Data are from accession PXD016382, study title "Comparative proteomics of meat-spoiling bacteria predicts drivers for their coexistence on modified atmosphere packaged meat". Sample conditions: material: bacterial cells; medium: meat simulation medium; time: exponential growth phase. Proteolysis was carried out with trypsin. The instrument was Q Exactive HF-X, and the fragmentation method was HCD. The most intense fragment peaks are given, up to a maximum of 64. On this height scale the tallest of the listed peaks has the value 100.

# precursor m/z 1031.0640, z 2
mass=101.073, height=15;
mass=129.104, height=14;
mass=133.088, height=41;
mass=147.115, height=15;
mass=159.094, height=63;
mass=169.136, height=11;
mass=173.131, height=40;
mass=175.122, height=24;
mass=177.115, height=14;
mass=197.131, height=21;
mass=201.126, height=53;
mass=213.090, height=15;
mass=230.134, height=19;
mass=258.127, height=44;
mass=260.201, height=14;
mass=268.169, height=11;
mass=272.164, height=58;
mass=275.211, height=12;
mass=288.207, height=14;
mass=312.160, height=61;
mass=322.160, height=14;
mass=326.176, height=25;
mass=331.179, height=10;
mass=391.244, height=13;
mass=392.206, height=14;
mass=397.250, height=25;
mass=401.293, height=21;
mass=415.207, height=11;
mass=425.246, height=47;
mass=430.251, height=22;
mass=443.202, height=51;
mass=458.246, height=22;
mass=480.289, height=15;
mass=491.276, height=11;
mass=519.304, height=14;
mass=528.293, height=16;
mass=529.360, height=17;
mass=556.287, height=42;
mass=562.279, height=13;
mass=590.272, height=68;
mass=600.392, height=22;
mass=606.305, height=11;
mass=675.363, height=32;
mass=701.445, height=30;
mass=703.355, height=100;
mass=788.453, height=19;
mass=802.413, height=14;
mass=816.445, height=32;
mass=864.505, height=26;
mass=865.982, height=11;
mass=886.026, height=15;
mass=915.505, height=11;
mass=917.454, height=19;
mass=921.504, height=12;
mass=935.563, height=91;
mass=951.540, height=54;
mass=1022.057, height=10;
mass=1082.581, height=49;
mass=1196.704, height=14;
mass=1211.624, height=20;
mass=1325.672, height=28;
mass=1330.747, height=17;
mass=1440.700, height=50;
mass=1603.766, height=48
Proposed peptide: TTQGETIDQLKDVIQMIK
Posterior probability: 90%
Chemical formula: C88H153N23O31S | Calculated mass: 2060.0824 Da | Error: +15.1 ppm | Intensity explained: 7% | Backbone bonds with an ion: 5 of 17 | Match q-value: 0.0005 | Neutral mass: 2060.113 Da | Order taken from the database: T1-Q3, G4-I14
Ions assigned:
101.073: immonium Q
129.104: y1-H2O
147.115: y1
260.201: y2
391.244: y3
519.304: y4
865.982: y15(2+)
921.504: y16-NH3(2+)
1022.057: prec-H2O(2+)
Apparently also in the isolation window: TVAWYDNEMSYTAQLIR (2+, m/z 1031.00): y1 175.122, b2 201.126, b3 272.164, y2 288.207, y3 401.293, b4 458.246, y5 600.392, y6 701.445, y7 864.505, y8 951.540, y9 1082.581, y10 1211.624, y11 1325.672, y12 1440.700, y13 1603.766